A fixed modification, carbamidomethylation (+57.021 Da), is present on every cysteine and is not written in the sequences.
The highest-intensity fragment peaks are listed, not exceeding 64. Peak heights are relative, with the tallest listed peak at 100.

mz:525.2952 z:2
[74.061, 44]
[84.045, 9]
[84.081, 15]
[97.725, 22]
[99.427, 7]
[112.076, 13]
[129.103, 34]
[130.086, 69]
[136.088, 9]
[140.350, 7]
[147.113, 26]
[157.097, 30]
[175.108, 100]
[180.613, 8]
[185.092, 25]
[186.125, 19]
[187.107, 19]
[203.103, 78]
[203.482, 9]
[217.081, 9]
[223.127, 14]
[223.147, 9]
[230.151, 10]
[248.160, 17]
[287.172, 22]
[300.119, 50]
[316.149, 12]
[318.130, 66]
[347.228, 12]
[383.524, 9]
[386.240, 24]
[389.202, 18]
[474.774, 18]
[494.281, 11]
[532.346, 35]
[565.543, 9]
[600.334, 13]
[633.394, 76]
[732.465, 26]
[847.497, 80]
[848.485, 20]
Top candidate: TTDVTGKVTK
Match confidence: 99%
Modified residues: none; Elemental formula: C44H80N12O17; Error: -0.6 ppm; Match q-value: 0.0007; Order not shown by the fragments: G6-K7
Fragment ions: 175.11 -> a2, 847.50 -> y8, 203.10 -> b2, 633.39 -> y6, 130.09 -> y1-NH3, 318.13 -> b3, 300.12 -> b3-H2O, 74.06 -> a1, 532.35 -> y5, 129.10 -> y1-H2O, 147.11 -> y1, 732.47 -> y7, 185.09 -> b2-H2O, 386.24 -> internal-VTGK, 287.17 -> internal-TGK, 186.13 -> internal-GK, 474.77 -> y9^2, 248.16 -> y2, 84.08 -> imm K-NH3, 347.23 -> y3, 316.15 -> internal-TDV, 230.15 -> y2-H2O, 217.08 -> internal-TD

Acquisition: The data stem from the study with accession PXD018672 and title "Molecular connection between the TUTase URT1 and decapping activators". organism=Arabidopsis thaliana. enzyme=trypsin.